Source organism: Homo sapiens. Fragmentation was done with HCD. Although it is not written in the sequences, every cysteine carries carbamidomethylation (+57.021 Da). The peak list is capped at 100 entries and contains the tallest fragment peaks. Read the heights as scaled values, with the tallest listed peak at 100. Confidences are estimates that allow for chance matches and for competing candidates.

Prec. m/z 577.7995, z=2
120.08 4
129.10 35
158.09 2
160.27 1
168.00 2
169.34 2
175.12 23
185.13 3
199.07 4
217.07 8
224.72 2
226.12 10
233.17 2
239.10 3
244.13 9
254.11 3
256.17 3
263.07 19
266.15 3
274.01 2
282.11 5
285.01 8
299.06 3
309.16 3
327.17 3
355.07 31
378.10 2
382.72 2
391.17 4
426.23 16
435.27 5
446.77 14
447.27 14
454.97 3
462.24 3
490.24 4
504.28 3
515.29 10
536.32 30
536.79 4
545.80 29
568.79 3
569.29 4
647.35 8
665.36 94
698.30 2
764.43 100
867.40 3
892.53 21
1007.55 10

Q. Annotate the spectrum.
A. y1 (175.12) | y3 (435.27) | y4 (536.32) | y5 (665.36) | y6 (764.43) | y6^2+ (382.72) | y7 (892.53) | y7^2+ (446.77) | y8 (1007.55) | y8^2+ (504.28) | b2 (263.07) | b3 (391.17) | b4 (490.24) | b7 (867.40) | y1-NH3 (158.09) | y5-H2O (647.35) | b2-CH4SO (199.07) | b3-CH4SO (327.17) | b4-CH4SO (426.23) | a4 (462.24) | p-CH4SO^2+ (545.80) | p-H2O^2+ (568.79) | p-NH3^2+ (569.29) | DK internal (244.13) | imm. F (120.08) | y7^2+ isotope (447.27)

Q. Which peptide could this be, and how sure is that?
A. M(+15.99)DKVETFLR
Certainty: 99%

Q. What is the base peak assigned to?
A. m/z: 764.43 | Ion: y6 | Description: the last 6 residues (VETFLR), charge 1+

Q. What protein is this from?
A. Chorionic somatomammotropin hormone-like 1 (CSHL1, Q14406), residues 201 to 209 (not unique: other genes encoding it, 4).

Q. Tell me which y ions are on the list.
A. y1, y3, y4, y5, y6, y7 and y8.

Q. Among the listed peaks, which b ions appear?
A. b2, b3, b4 and b7.